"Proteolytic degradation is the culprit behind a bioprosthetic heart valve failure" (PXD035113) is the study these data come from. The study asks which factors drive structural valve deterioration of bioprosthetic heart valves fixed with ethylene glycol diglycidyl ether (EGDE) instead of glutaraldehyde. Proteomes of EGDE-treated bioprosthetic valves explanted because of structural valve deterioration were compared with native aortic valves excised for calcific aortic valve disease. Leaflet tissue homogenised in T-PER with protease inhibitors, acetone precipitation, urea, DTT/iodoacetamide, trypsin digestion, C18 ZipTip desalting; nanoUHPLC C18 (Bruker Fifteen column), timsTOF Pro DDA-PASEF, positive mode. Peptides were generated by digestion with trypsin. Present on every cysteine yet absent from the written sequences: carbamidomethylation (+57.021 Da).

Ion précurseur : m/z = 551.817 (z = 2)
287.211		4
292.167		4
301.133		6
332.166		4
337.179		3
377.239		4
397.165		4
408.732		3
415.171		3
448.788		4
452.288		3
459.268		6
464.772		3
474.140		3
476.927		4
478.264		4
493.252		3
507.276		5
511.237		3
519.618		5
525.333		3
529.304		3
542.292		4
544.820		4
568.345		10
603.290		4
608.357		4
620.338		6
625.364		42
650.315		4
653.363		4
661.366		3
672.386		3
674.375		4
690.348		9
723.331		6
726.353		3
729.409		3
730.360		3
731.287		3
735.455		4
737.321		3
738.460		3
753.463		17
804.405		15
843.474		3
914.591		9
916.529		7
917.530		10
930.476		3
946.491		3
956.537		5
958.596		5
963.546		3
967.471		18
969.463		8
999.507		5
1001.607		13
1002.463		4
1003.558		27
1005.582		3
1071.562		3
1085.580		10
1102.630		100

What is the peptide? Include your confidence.
VSYKGPGPGIK (prob. 99%)

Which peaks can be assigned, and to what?
  1102.630 parent+
  625.364 y7+
  1003.558 y10+
  753.463 y8+
  568.345 y6+
  916.529 y9+
  956.537 b10+
  377.239 y8++
  332.166 b3-H2O+
  478.264 b4+

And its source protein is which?
Beta-galactoside alpha-2,6-sialyltransferase 1 (ST6GAL1, P15907), residues 124 to 134.

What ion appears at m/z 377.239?
The peak at m/z 377.239 is y8++: the last 8 residues (KGPGPGIK), charge 2+.

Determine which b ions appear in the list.
b4 and b10.

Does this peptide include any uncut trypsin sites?
Total missed: 1 (after K4).